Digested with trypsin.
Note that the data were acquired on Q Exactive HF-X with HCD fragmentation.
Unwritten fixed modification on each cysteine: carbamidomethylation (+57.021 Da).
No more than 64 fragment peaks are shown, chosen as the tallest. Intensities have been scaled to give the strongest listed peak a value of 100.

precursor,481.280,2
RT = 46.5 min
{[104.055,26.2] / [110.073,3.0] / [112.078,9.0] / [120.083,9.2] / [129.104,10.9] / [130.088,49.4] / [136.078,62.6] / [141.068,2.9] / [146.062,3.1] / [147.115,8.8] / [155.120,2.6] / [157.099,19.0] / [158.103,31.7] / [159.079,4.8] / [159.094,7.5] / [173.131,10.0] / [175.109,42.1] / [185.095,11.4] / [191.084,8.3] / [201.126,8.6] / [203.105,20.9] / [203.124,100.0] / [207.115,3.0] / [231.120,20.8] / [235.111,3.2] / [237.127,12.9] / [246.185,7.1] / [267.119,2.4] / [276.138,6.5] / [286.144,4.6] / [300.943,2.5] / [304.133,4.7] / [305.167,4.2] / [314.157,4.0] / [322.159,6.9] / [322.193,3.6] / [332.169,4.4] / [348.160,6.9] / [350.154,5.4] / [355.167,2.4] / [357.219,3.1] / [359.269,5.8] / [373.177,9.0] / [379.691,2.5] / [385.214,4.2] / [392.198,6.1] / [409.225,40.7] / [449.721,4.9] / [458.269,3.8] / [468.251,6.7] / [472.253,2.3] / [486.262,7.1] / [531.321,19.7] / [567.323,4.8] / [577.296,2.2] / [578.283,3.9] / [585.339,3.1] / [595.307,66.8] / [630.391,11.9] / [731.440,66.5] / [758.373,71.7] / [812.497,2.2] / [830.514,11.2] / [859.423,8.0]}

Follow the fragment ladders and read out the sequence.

Precursor at m/z 481.280 and 2+, hence neutral mass 960.545 Da.

We read the y series from the C-terminus, starting from water plus a proton (19.018):
y1 147.115: +128.097 = K
y2 246.185: +99.070 = V
y3 359.269: +113.084 = L/I
y5 531.321: +172.052 = a mass that would fit D + G
y6 630.391: +99.070 = V
y7 731.440: +101.049 = T
y8 830.514: +99.074 = V
From the last y ion to the intact peptide (MH+): 131.04 = M

In the b series, reading runs from the N-terminus and begins at a proton (1.007):
b2 231.120: +230.113 = a mass that would fit M + V
b3 332.169: +101.049 = T

Combined: MVTV[172.052 Da]LVK. These steps give only the mass of each gap. Mass does not tell L from I, so L stands for either.

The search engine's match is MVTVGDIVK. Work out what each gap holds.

- GD: calculated 172.048, observed 172.052
Peptide mass: 960.531 Da (calculated).

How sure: firm
Peak assignments: imm M = 104.055, y_1-H2O = 129.104, y_1-NH3 = 130.088, y_1 = 147.115, a_2 = 203.124, b_2 = 231.120, y_2 = 246.185, internal-GDI = 286.144, b_3-H2O = 314.157, b_3 = 332.169, y_7-H2O 2+ = 357.219, y_3 = 359.269, internal-TVGD = 373.177, internal-VGDI = 385.214, y_5 = 531.321, y_6 = 630.391, y_7 = 731.440, y_8-H2O = 812.497, y_8 = 830.514
Another precursor seems to contribute: TTYWSFR (2+, m/z 480.74): b_2 = 203.105, y_2 = 322.193, y_3 = 409.225, y_4 = 595.307, y_5 = 758.373, y_6 = 859.423